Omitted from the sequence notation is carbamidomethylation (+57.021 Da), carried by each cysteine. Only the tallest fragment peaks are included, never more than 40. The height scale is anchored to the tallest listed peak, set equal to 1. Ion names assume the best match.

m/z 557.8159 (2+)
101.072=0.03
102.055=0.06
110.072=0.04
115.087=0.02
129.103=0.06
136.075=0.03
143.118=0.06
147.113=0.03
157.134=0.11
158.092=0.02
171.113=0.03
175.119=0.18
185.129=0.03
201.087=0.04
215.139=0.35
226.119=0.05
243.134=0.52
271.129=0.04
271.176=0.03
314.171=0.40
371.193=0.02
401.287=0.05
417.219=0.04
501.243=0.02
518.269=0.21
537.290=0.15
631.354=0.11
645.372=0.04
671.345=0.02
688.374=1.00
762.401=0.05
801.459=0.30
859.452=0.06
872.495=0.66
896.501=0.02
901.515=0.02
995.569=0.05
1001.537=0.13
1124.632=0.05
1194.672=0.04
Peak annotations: 101.072 = imm(Q), 102.055 = imm(E), 143.118 = IG-CO internal, 157.134 = AI-CO internal, 158.092 = y1-NH3, 171.113 = IG internal, 175.119 = y1, 185.129 = AI internal, 201.087 = EA internal, 215.139 = a2, 243.134 = b2, 314.171 = b3, 371.193 = EAIG internal, 417.219 = y3, 501.243 = y4-NH3, 518.269 = y4, 631.354 = y5, 671.345 = y6-NH3, 688.374 = y6, 801.459 = y7, 872.495 = y8, 1001.537 = y9
Candidates:
- IEAIGITNQR 0.99
Modified residues: none | Elemental formula: C47H83N15O16 | Monoisotopic mass: 1113.6142 Da | Precursor error: +2.7 ppm | Explained intensity: 84% | Bond coverage: 8 of 9 | From protein: Glycerol kinase, glycosomal (GK, Q9NJP9) | Stretches of unproven order: N8-Q9

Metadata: Species of origin: Trypanosoma brucei. Recorded for this sample: material: cells; time: bloodstream form. The digest was prepared with trypsin. Tandem mass spectra were obtained on Q Exactive. Fragment peaks have been charge-reduced to 1+ wherever their charge could be determined.